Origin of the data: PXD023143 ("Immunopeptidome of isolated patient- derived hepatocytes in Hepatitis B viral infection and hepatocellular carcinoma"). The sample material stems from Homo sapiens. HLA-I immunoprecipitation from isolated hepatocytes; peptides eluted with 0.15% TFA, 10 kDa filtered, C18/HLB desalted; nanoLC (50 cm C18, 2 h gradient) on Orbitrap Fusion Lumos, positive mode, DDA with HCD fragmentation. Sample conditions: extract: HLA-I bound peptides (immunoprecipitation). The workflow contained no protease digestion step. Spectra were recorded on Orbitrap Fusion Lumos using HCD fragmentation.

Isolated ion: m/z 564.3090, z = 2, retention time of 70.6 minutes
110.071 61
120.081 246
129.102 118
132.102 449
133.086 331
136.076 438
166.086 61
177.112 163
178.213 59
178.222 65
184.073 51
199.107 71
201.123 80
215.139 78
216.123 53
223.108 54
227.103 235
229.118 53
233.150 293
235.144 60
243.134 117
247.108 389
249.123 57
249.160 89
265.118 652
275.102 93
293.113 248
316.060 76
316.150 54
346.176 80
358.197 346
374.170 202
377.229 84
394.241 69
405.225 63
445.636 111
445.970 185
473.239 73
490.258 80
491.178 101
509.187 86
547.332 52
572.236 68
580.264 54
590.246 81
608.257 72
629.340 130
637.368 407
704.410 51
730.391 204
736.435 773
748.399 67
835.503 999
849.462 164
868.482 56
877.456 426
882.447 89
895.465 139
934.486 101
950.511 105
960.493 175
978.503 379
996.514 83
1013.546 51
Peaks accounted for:
mz,ion
132.102,y1
233.150,y2
637.368,y5
736.435,y6
835.503,y7
293.113,b2
748.399,b6
895.465,b7
996.514,b8
215.139,y2-H2O
275.102,b2-H2O
374.170,b3-H2O
473.239,b4-H2O
629.340,b5-H2O
730.391,b6-H2O
877.456,b7-H2O
978.503,b8-H2O
265.118,a2
249.123,int(TF)
405.225,int(RTF)
120.081,imm F
136.076,imm Y
Top hit: EYVVRTFTL, 99%
Modifications: none | Molecular formula: C53H82N12O15 | Error: +1.1 ppm | Matched intensity: 59% | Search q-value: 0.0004 | Species: Homo sapiens | Neutral mass: 1126.603 Da